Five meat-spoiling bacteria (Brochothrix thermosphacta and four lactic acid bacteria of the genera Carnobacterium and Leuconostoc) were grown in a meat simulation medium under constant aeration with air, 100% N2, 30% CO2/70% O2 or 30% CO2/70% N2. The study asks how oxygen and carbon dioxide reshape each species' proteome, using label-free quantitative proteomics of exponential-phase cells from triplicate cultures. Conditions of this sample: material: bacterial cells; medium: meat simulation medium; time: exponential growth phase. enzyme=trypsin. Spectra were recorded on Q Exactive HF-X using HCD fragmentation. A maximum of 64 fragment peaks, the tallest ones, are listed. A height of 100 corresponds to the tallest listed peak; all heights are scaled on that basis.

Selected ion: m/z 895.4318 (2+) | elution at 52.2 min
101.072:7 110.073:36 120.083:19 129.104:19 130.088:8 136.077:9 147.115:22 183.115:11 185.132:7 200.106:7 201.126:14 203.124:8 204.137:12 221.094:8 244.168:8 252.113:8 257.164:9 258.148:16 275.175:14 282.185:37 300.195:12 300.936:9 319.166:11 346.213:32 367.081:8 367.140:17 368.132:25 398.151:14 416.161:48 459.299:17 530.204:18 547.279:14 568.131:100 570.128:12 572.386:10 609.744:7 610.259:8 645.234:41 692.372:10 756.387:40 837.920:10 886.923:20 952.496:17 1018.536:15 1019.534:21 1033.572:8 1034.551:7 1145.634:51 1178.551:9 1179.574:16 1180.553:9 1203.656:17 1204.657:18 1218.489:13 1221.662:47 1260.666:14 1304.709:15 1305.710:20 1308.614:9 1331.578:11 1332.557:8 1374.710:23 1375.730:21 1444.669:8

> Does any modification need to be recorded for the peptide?
No, none.

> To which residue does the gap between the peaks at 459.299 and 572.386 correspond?
Gap: 113.087 | Match: leucine or isoleucine (L/I) | Residue mass: 113.084

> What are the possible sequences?
1) DYHNDPFAEELLAQK 0.99

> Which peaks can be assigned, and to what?
m/z 101.07: imm Q
m/z 110.07: imm H
m/z 120.08: imm F
m/z 129.10: y1-H2O
m/z 130.09: y1-NH3
m/z 136.08: imm Y
m/z 147.12: y1
m/z 185.13: internal-LA
m/z 200.11: internal-AQ
m/z 252.11: internal-HN
m/z 257.16: y2-H2O
m/z 258.15: y2-NH3
m/z 275.18: y2
m/z 346.21: y3
m/z 367.14: internal-HND
m/z 398.15: b3-H2O
m/z 416.16: b3
m/z 459.30: y4
m/z 530.20: b4
m/z 572.39: y5
m/z 609.74: b10^2+
m/z 645.23: b5
m/z 756.39: y13^2+
m/z 837.92: y14^2+
m/z 886.92: parent-NH3^2+
m/z 1145.63: y10
m/z 1218.49: b10
m/z 1260.67: y11
m/z 1331.58: b11
m/z 1374.71: y12

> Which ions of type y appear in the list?
y1, y2, y3, y4, y5, y10, y11, y12, y13 and y14.

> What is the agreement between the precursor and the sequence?
Taking 895.4232 as the calculated m/z, the error equals +9.6 ppm.

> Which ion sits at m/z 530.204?
The ion b4 accounts for m/z 530.204: the first 4 residues (DYHN), charge 1+.

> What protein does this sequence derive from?
Competence protein ComE (KIJ07_03250, A0ABS7V3B3, Leuconostoc gelidum), residues 120 to 134.